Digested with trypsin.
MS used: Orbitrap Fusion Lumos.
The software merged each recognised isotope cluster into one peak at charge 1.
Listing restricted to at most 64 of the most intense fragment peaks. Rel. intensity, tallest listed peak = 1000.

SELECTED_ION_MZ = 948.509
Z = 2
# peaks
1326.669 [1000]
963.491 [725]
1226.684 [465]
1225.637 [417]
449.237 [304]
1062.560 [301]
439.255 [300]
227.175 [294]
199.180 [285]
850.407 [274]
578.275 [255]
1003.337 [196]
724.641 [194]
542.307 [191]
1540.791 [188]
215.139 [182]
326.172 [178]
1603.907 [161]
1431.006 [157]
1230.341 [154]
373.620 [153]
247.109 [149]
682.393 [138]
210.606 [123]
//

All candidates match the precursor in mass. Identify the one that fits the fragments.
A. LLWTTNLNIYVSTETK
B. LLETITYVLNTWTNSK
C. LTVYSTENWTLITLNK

B, which is LLETITYVLNTWTNSK.

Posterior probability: 99%
Peak labels: 449.24 = y4; 850.41 = y7 +NTW; 963.49 = y8 +L; 1062.56 = y9 +V; 1225.64 = y10 +Y; 1326.67 = y11 +T; 1540.79 = y13 +TI; 227.18 = b2 +LL; 439.26 = b4-H2O; 199.18 = a2; 215.14 = int(TI)